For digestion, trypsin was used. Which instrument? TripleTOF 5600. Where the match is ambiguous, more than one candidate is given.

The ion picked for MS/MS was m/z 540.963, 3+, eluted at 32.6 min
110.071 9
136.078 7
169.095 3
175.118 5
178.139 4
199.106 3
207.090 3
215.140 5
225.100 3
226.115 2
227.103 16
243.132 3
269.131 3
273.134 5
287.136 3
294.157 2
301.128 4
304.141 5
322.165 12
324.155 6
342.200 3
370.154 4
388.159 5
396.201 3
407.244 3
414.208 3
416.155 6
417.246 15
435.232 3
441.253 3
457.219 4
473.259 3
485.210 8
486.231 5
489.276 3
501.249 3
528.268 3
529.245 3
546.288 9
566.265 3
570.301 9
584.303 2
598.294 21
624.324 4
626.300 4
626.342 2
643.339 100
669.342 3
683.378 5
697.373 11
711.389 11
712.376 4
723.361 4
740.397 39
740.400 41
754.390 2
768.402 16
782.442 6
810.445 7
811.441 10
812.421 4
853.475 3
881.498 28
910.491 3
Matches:
  LPSHYLVAPPEIER - 0.99
PTMs: none; Intensity explained: 65%; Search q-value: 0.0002; Residues whose order the peaks leave open: P2-H4, I12-E13
Peak identities: 643.339 y5; 740.397 y6; 881.498 b8; 598.294 b5; 227.103 int PE; 417.246 y3; 711.389 b6; 811.441 y7; 110.071 H immonium; 570.301 a5; 546.288 y4; 485.210 int PSHY; 810.445 b7; 136.078 Y immonium; 324.155 int PPE; 175.118 y1; 388.159 int SHY; 215.140 int EI-CO; 273.134 int HY-CO; 723.361 y6-NH3; 301.128 int HY; 435.232 b4; 243.132 int EI; 441.253 b8^2+; 910.491 y8; 199.106 int PE-CO; 528.268 y4-H2O; 169.095 int AP; 287.136 y2-NH3; 754.390 y13^2+